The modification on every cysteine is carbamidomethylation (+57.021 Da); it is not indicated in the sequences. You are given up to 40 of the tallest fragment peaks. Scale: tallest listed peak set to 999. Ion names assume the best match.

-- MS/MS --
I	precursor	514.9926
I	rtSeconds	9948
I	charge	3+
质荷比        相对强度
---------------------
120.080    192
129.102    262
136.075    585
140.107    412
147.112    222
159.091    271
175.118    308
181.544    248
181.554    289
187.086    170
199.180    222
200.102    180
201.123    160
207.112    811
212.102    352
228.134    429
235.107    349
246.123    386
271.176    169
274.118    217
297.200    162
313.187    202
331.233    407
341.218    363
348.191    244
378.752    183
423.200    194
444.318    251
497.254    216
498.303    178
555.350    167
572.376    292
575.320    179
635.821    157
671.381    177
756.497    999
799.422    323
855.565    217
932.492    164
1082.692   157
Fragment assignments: 147.112: y1+ +K | 331.233: y2+ +K[Propionyl] | 444.318: y3+ +I | 572.376: y4+ +Q | 756.497: y5+ +K[Propionyl] | 378.752: y5++ | 855.565: y6+ +V | 1082.692: y8+ +NL | 235.107: b2+ +AY | 348.191: b3+ +I | 575.320: b5+ +LN | 129.102: y1-H2O+ | 555.350: y4-NH3+ | 671.381: b6-NH3+ | 207.112: a2+ | 228.134: LN internal | 313.187: K[Propionyl]Q internal | 341.218: ILN internal | 136.075: immonium Y
Suggested sequence: AYILNLVK[Propionyl]QIK[Propionyl]K (90%)
Precursor mass error: +1.0 ppm
Share of listed intensity explained: 57%
Source protein: T-complex protein 1 subunit delta (CCT4, P50991)
Position in protein: 281-292
Observed mass: 1541.956 Da
Residues the ladder does not order: A1-Y2

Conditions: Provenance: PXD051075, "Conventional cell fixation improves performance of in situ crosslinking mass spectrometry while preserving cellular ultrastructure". The study covers Escherichia coli and Homo sapiens. The sample: strain: A549; material: cells; treatment: 4% formaldehyde fixation; dose: 1 mM labeling reagent; time: 30 min labeling; medium: Ham's F-12K with 10% FBS. For digestion, trypsin was used. MS/MS on Orbitrap Eclipse, fragmentation by HCD.